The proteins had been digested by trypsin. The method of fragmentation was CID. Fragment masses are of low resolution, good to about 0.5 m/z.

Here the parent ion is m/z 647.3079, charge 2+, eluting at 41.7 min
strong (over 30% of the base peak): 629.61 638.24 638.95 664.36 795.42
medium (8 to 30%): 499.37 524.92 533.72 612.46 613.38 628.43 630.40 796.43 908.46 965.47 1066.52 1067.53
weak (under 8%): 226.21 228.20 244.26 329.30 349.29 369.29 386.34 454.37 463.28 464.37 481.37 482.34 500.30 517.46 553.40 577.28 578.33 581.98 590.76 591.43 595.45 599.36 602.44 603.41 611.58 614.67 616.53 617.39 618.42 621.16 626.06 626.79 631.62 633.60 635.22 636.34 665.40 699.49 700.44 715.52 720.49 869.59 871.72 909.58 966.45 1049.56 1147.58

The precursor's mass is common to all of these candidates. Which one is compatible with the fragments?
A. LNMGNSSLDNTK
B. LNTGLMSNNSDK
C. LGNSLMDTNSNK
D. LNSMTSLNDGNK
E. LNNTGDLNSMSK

B, that is, LNTGLMSNNSDK. Per candidate, the matched b and y ions number 6 for A, 17 for B, 3 for C, 5 for D and 6 for E.

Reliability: confident
Fragment annotation: b2 228.20, y2-H2O 244.26, b3 329.30, y3 349.29, b4-NH3 369.29, b4 386.34, y4 463.28, b5-H2O 481.37, b5 499.37, b5 isotope 500.30, y10-H2O++ 524.92, y10++ 533.72, y5 577.28, y5 isotope 578.33, b6-H2O 612.46, b6-NH3 613.38, b6 630.40, parent-H2O++ 638.24, y6 664.36, y6 isotope 665.40, b7-H2O 699.49, y7 795.42, y7 isotope 796.43, y8 908.46, y8 isotope 909.58, y9 965.47, y9 isotope 966.45, y10-NH3 1049.56, y10 1066.52, y10 isotope 1067.53, b11 1147.58